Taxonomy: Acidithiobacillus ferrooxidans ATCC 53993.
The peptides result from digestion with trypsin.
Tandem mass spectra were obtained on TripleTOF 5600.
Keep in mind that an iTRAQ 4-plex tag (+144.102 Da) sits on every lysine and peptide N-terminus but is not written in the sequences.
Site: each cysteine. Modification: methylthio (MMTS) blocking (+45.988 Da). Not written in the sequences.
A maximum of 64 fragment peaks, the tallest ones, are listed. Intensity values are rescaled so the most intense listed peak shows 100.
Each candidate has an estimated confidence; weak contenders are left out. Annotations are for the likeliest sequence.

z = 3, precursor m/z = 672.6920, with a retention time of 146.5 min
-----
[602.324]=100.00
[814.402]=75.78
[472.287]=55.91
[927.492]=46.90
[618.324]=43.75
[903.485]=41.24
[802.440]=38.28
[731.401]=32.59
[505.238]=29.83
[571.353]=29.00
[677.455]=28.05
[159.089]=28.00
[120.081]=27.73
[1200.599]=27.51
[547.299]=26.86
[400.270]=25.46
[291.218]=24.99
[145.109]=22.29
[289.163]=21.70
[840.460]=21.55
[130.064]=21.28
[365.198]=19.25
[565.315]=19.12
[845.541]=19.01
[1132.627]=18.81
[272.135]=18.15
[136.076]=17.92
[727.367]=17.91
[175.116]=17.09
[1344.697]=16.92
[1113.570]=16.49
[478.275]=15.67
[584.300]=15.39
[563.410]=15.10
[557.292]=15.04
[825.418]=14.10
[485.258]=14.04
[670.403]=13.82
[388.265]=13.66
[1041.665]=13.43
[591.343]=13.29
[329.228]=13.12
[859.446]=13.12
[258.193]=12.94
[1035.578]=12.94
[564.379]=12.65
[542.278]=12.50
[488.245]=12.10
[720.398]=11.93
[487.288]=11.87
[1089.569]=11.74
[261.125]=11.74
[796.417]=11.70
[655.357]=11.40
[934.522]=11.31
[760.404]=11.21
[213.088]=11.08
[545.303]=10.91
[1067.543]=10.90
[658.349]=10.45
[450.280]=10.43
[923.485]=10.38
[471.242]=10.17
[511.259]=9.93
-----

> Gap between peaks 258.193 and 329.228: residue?
The gap comes to 71.035. The residue that fits is alanine (A), residue mass 71.037.

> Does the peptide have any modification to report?
No, none.

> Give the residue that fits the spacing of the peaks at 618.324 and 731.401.
Peak-to-peak difference 113.077; matches leucine or isoleucine (L/I), residue mass 113.084.

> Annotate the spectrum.
* 175.116 = y1 +R
* 289.163 = y2 +N
* 505.238 = y4 +SE
* 618.324 = y5 +L
* 731.401 = y6 +I
* 802.440 = y7 +A
* 903.485 = y8 +T
* 1089.569 = y9 +W
* 258.193 = b1 +I
* 329.228 = b2 +A
* 400.270 = b3 +A
* 602.324 = b5 +SD
* 814.402 = b7 +PD
* 927.492 = b8 +L
* 1113.570 = b9 +W
* 272.135 = y2-NH3
* 213.088 = int DP
* 159.089 = imm. W
* 145.109 = cleaved tag

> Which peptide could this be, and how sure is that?
IAASDPDLWTAILSENR
Confidence: secure

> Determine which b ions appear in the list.
b1, b2, b3, b5, b7, b8 and b9.

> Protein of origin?
Prephenate dehydrogenase/arogenate dehydrogenase family protein (DN052_02475, A0A2W1KHQ2), residues 225 to 241.